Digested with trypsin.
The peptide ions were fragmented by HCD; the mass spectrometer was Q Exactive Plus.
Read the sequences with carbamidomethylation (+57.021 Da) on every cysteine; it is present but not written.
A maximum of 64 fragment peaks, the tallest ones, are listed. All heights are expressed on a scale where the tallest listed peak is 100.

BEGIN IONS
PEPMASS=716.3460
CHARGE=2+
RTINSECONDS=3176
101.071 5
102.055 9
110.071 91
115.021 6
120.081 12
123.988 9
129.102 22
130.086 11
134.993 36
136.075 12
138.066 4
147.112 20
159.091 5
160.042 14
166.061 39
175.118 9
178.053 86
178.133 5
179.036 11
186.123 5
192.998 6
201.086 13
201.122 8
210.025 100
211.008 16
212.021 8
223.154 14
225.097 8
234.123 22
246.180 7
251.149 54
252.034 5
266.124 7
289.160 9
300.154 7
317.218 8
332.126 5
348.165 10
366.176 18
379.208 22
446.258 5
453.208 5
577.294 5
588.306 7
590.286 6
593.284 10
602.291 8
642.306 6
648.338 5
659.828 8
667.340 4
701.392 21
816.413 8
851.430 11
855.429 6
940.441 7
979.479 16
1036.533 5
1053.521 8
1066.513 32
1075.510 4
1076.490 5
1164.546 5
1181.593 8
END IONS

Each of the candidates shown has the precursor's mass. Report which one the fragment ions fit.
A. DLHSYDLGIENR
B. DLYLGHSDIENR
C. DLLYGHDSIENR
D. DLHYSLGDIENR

Choose A, DLHSYDLGIENR. Matched ions (b and y): 10 for A, 3 for B, 3 for C and 6 for D.

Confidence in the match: 99%
Fragment assignments: 102.055 [imm E]; 110.071 [imm H]; 136.075 [imm Y]; 175.118 [y1]; 201.122 [a2]; 289.160 [y2]; 300.154 [internal GIE]; 348.165 [b3-18]; 366.176 [b3]; 453.208 [b4]; 588.306 [y5]; 593.284 [y10-18^2+]; 602.291 [y10^2+]; 701.392 [y6]; 816.413 [y7]; 979.479 [y8]; 1066.513 [y9]